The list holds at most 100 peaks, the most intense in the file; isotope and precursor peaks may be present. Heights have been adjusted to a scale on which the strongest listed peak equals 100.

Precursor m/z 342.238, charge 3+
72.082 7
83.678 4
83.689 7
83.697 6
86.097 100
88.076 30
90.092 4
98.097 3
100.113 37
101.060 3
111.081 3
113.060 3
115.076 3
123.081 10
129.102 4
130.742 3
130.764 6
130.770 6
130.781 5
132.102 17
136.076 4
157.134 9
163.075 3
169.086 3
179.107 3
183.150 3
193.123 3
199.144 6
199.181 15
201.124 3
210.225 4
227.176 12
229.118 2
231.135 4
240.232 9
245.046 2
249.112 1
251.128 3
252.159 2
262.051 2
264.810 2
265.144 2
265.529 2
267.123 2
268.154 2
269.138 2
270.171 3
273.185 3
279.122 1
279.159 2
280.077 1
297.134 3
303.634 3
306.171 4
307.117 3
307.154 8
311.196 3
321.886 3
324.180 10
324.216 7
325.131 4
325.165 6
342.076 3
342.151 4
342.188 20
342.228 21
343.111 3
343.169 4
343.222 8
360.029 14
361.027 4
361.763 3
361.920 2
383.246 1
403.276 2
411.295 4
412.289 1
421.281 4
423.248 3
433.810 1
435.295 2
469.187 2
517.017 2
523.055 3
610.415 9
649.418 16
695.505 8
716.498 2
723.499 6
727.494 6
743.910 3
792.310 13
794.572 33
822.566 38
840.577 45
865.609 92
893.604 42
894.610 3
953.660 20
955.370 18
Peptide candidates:
#1 AILRRLVAL, 99%
Modifications: none
Formula: C47H89N15O10
Calculated monoisotopic mass: 1023.6917 Da
Share of listed intensity explained: 49%
Bond coverage: 7 of 8
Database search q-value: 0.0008
Species: Homo sapiens
Residues whose order the peaks leave open: none
What each peak is:
132.102  y1 +L
727.494  y6
840.577  y7 +L
953.660  y8 +I
610.415  b5
723.499  b6 +L
822.566  b7 +V
893.604  b8 +A
403.276  b7-NH3 2+
157.134  a2
695.505  a6
794.572  a7
865.609  a8
72.082  Imm-V
86.097  Imm-L/I
894.610  b8 iso1

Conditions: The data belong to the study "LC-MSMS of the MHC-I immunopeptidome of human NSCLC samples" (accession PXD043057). Biological source: Homo sapiens. Sample details: material: lung tumor tissue; clinical group: non-small cell lung carcinoma; extract: MHC class I immunoprecipitation (W6/32), eluted peptides. No protease digestion was performed before the peptides were measured. Acquisition instrument: orbitrap.